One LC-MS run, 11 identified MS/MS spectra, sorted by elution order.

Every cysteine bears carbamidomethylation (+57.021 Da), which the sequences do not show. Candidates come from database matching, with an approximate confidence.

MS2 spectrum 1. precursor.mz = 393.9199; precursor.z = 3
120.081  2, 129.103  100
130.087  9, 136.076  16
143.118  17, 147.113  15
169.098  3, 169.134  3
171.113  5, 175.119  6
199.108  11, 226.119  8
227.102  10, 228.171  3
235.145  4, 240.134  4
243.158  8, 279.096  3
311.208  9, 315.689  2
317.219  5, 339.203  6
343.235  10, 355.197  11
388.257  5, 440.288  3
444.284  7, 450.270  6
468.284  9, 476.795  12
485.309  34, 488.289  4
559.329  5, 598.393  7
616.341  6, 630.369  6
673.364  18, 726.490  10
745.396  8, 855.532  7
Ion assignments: {"y_1 +K": 147.11, "y_3 +GI": 317.22, "y_4 +A": 388.26, "y_5 +P": 485.31, "y_5++": 243.16, "y_6 +I": 598.39, "y_7 +K": 726.49, "y_8 +E": 855.53, "y_9++ +P": 476.80, "b_2 +VK": 228.17, "y_1-H2O": 129.10, "y_1-NH3": 130.09, "y_5-NH3": 468.28, "int PAG": 226.12, "int IPAG": 339.20, "int KPE": 355.20}
Sequences that fit:
1. VKPEKIPAGIK, 99%
Modifications: none
Mass error: -0.7 ppm

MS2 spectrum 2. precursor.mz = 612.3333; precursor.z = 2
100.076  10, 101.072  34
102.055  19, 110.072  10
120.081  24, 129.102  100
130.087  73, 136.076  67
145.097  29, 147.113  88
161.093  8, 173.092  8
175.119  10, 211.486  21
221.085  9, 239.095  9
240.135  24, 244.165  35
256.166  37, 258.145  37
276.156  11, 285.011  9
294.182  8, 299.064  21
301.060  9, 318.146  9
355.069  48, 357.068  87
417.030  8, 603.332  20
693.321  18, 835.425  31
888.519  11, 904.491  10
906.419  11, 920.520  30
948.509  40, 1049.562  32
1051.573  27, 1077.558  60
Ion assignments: {"y_1 +K": 147.11, "y_2 +E": 276.16, "y_7": 888.52, "y_8 +Y": 1051.57, "b_2 +AT": 173.09, "b_7": 835.43, "b_8 +L": 948.51, "b_9 +E": 1077.56, "y_1-H2O": 129.10, "y_1-NH3": 130.09, "y_2-H2O": 258.15, "b_3-H2O": 318.15, "a_2": 145.10, "a_8": 920.52, "a_9": 1049.56, "p-H2O++": 603.33, "immonium E": 102.06, "immonium Y": 136.08}
Sequences that fit:
1. ATYIRETLEK, 98%
Modifications: none
Mass error: -3.0 ppm

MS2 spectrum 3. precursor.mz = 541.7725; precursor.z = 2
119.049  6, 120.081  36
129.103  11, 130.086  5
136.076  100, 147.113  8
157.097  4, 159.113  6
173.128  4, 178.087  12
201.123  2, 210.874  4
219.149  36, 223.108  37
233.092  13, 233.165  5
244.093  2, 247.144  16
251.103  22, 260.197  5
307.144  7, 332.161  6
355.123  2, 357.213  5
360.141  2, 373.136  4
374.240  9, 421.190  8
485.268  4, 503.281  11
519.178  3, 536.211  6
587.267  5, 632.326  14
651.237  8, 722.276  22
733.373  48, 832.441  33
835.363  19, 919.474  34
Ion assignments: {"y_1 +K": 147.11, "y_2 +L": 260.20, "y_3 +N": 374.24, "y_4 +E": 503.28, "y_5 +E": 632.33, "y_6 +T": 733.37, "y_7 +V": 832.44, "y_8 +S": 919.47, "b_2 +YS": 251.10, "y_1-H2O": 129.10, "y_1-NH3": 130.09, "y_3-NH3": 357.21, "y_4-H2O": 485.27, "b_2-H2O": 233.09, "b_3-H2O": 332.16, "a_2": 223.11, "int VT-CO": 173.13, "int VT": 201.12, "int EN": 244.09, "int EEN-H2O": 355.12, "int TEE": 360.14, "int EEN": 373.14, "immonium Y": 136.08}
Sequences that fit:
1. YSVTEENLK, 99%
Modifications: none
Mass error: +1.2 ppm
Probable co-eluting peptide: VFIADDNCK/2 at m/z 541.25, with b_2 247.14, y_2 307.14, y_4 536.21, y_5 651.24, y_6 722.28, y_7 835.36

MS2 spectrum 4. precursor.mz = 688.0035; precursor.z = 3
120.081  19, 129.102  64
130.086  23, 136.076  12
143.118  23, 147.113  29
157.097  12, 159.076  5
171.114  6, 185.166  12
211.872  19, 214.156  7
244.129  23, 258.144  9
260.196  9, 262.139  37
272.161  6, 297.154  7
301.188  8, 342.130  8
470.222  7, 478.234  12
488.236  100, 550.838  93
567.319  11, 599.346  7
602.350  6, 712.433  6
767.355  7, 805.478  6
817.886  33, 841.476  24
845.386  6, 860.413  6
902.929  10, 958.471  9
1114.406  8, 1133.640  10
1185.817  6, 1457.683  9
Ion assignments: {"y_1 +K": 147.11, "y_2 +D": 262.14, "y_4 +PE": 488.24, "y_7 +EID": 845.39, "y_8 +L": 958.47, "y_13++": 767.36, "y_14++ +T": 817.89, "y_16++ +GL": 902.93, "b_2 +VG": 157.10, "b_3 +T": 258.14, "y_1-NH3": 130.09, "y_2-H2O": 244.13, "y_4-H2O": 470.22, "b_4-H2O": 297.15, "a_2": 129.10, "int GL-CO": 143.12, "int GT": 159.08, "int GL": 171.11, "int TGL": 272.16, "int DPE": 342.13}
Sequences that fit:
1. VGTGLTADCTKLEIDPEDK, 99%
Modifications: only the fixed ones
Mass error: -2.4 ppm

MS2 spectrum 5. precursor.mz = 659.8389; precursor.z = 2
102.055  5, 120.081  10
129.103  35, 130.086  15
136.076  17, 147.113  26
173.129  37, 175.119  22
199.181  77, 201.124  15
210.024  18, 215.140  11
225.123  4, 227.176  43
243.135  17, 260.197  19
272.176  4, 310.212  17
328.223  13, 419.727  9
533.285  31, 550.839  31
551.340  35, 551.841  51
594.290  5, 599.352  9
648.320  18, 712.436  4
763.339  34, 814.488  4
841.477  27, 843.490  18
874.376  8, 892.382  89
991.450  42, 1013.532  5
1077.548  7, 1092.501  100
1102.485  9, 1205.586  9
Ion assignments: {"y_1 +R": 175.12, "y_4 +NMI": 533.29, "y_5 +D": 648.32, "y_6 +D": 763.34, "y_7 +E": 892.38, "y_8 +V": 991.45, "y_9 +T": 1092.50, "y_10 +L": 1205.59, "b_2 +IL": 227.18, "b_3 +T": 328.22, "y_7-H2O": 874.38, "y_10-H2O++": 594.29, "b_3-H2O": 310.21, "a_2": 199.18, "int TV-CO": 173.13, "int TV": 201.12, "int LT": 215.14, "immonium E": 102.06}
Sequences that fit:
1. ILTVEDDNMIR, 99%
Modifications: none
Mass error: +2.6 ppm

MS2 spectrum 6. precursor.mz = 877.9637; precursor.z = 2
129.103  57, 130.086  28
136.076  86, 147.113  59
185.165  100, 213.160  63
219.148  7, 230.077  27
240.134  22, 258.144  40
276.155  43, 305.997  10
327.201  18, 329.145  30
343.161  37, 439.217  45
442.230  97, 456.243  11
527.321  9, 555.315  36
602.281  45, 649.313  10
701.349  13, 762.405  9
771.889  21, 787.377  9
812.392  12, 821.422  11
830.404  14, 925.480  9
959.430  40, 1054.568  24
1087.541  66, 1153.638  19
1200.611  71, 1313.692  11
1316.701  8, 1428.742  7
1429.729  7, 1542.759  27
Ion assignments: {"y_1 +K": 147.11, "y_2 +E": 276.16, "y_3 +Y": 439.22, "y_4 +Y": 602.28, "y_5 +V": 701.35, "y_6 +E": 830.40, "y_7 +E": 959.43, "y_8 +K": 1087.54, "y_9 +L": 1200.61, "y_10 +I": 1313.69, "y_11 +D": 1428.74, "y_12 +N": 1542.76, "y_12++": 771.89, "y_13++ +V": 821.42, "b_2 +IV": 213.16, "b_3 +N": 327.20, "b_4 +D": 442.23, "b_5 +I": 555.32, "b_9": 1054.57, "b_10 +V": 1153.64, "b_11 +Y": 1316.70, "y_1-H2O": 129.10, "y_1-NH3": 130.09, "y_2-H2O": 258.14, "y_6-H2O": 812.39, "a_2": 185.17, "a_5": 527.32, "int ND": 230.08, "int VND": 329.15, "int NDI": 343.16, "int NDIL": 456.24, "immonium Y": 136.08}
Sequences that fit:
1. IVNDILKEEVYYEK, 99%
Modifications: none
Mass error: -0.6 ppm

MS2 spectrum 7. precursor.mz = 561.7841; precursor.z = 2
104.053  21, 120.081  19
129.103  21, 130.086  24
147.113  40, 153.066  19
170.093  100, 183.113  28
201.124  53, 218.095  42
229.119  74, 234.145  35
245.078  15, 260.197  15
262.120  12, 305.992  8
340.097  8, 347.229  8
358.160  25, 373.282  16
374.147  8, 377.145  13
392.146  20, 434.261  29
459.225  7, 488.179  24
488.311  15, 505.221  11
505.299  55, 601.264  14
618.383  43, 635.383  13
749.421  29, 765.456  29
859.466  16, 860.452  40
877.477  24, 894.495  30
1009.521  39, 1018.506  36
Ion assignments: {"y_1 +K": 147.11, "y_2 +L": 260.20, "y_3 +L": 373.28, "y_4 +D": 488.31, "y_5 +F": 635.38, "y_6 +N": 749.42, "y_7 +Q": 877.48, "b_3 +NMQ": 374.15, "y_1-H2O": 129.10, "y_1-NH3": 130.09, "y_7-H2O": 859.47, "y_7-NH3": 860.45, "a_2": 218.10, "int NFD": 377.15, "immonium M": 104.05, "immonium F": 120.08}
Sequences that fit:
1. NMQNFDLLK, 99%
Modifications: none
Mass error: -0.3 ppm
Probable co-eluting peptide: LDEFIASISK/2 at m/z 561.81, with b_2 229.12, y_2 234.15, y_3 347.23, b_3 358.16, y_4 434.26, y_5 505.30, y_6 618.38, y_7 765.46, y_8 894.50, y_9 1009.52

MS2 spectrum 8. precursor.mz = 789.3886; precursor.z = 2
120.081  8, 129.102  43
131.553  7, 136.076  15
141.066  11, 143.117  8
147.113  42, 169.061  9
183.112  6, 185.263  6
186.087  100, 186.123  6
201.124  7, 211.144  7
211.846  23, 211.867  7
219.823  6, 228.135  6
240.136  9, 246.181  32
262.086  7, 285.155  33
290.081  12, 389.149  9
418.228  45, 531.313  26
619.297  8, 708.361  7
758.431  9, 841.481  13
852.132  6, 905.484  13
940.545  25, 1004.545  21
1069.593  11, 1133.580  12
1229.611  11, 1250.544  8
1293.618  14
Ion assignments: {"y_1 +K": 147.11, "y_2 +V": 246.18, "y_4 +GD": 418.23, "y_5 +I": 531.31, "y_8 +M[Oxidation]NL": 905.48, "y_9 +V": 1004.55, "y_10 +E": 1133.58, "y_11 +C": 1293.62, "b_2 +AN": 186.09, "b_3 +V": 285.16, "y_1-H2O": 129.10, "y_8-CH4SO": 841.48, "y_9-CH4SO": 940.55, "y_10-CH4SO": 1069.59, "y_11-CH4SO": 1229.61, "b_2-NH3": 169.06, "int NL": 228.14, "int M[Oxidation]N": 262.09, "int CE": 290.08, "int VCE": 389.15}
Sequences that fit:
1. ANVCEVM[Oxidation]NLIGDVK, 99%
Modifications: oxidation on M7
Mass error: +2.4 ppm

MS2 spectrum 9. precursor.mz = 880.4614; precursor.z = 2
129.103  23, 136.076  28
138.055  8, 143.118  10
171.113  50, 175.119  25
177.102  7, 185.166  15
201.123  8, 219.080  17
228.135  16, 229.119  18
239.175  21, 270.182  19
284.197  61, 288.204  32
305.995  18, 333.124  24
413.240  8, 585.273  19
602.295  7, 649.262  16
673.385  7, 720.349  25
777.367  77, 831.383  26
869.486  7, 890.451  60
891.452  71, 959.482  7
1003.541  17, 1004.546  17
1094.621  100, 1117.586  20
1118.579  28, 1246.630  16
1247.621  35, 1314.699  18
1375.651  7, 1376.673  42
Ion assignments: {"y_6": 673.39, "y_11": 1094.62, "y_13 +GY": 1314.70, "b_2 +AM[Oxidation]": 219.08, "b_3 +N": 333.12, "y_1-H2O": 129.10, "y_2-NH3": 201.12, "b_6-CH4SO": 602.30, "b_6-NH3": 649.26, "immonium Y": 136.08}
Sequences that fit:
1. AM[Oxidation]NLGYPGGPIIDNLAK, 90%
Modifications: oxidation on M2
Mass error: +6.1 ppm

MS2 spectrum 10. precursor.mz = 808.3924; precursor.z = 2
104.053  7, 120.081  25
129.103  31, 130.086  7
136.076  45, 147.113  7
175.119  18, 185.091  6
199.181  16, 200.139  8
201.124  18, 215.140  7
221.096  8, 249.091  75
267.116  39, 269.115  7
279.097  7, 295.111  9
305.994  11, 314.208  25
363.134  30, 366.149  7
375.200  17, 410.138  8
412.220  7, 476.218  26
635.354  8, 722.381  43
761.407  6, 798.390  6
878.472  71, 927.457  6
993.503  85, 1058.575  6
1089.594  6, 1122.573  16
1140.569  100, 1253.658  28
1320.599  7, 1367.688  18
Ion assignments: {"y_1 +R": 175.12, "y_3 +AE": 375.20, "y_5 +FI": 635.35, "y_6 +S": 722.38, "y_8 +GV": 878.47, "y_9 +D": 993.50, "y_10 +F": 1140.57, "y_11 +L": 1253.66, "y_12 +N": 1367.69, "b_2 +M[Oxidation]T": 249.09, "b_3 +N": 363.13, "b_4 +L": 476.22, "b_2-CH4SO": 185.09, "b_4-CH4SO": 412.22, "a_2": 221.10, "immonium M": 104.05, "immonium F": 120.08}
Sequences that fit:
1. M[Oxidation]TNLFDGVSFIAER, 99%
Modifications: oxidation on M1
Mass error: -0.6 ppm

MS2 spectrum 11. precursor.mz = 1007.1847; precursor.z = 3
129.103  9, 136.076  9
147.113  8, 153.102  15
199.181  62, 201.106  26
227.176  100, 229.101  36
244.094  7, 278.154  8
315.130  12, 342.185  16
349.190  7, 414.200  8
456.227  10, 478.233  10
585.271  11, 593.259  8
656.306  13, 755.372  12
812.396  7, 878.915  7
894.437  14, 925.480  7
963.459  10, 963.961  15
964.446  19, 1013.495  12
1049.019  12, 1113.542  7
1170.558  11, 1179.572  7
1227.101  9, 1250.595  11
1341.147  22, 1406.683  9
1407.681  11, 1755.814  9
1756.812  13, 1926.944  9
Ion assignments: {"y_1 +K": 147.11, "y_2 +M": 278.15, "y_3 +A": 349.19, "y_4 +E": 478.23, "y_5 +D": 593.26, "y_11": 1250.60, "y_13 +GV": 1406.68, "y_16 +YAD": 1755.81, "y_18++ +GI": 963.46, "b_2 +IL": 227.18, "y_1-H2O": 129.10, "a_2": 199.18, "int PM-CO": 201.11, "int PM": 229.10, "int NE": 244.09, "int NEA": 315.13, "int IPM": 342.19, "int NEAV": 414.20, "int PMIN": 456.23, "int PMINE": 585.27, "int PMINEA": 656.31, "immonium Y": 136.08, "y_18++ iso1": 963.96, "y_13 iso1": 1407.68, "y_16 iso1": 1756.81}
Sequences that fit:
1. ILIPMINEAVGIYADGVASKEEIDEAMK, 90%
Modifications: none
Mass error: +1.0 ppm

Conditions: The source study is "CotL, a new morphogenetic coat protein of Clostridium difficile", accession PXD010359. The sample originates from Clostridioides difficile 630. The proteins were cleaved with trypsin. Acquired on Q Exactive HF with HCD.